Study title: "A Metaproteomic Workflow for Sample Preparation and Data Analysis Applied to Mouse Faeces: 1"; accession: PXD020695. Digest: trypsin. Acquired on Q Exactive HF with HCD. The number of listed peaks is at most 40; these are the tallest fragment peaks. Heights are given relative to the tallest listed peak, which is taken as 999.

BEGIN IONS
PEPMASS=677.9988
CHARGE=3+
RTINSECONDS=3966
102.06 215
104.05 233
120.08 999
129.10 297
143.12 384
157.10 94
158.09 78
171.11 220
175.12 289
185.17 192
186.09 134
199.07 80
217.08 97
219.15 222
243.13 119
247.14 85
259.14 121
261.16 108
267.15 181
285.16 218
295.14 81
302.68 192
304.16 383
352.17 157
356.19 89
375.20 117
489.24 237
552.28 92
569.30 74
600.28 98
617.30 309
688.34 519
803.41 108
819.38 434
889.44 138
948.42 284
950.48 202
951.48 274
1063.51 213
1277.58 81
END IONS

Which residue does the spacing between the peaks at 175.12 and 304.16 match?
The observed gap, 129.04, agrees with the residue mass of glutamate (E), 129.04.

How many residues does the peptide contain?
A total of 20 residues.

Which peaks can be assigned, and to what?
102.06 imm(E), 104.05 imm(M), 129.10 GV-CO internal, 143.12 a2, 157.10 GV internal, 158.09 y1-NH3, 171.11 b2, 175.12 y1, 186.09 NA internal, 199.07 SE-H2O internal, 217.08 SE internal, 243.13 EL internal, 267.15 b3-H2O, 285.16 b3, 304.16 y2, 356.19 b4, 375.20 y3, 489.24 y4, 552.28 b7-NH3, 569.30 b7, 600.28 y5-NH3, 617.30 y5, 688.34 y6, 819.38 y7, 948.42 y8, 1277.58 y11

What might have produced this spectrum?
AVNAGGVSVSELEMAQNAER, 0.99

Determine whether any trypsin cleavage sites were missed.
Zero.

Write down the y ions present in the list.
y1, y2, y3, y4, y5, y6, y7, y8 and y11.

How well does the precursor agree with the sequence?
The calculated m/z equals 677.9970; accordingly, the error equals +2.7 ppm.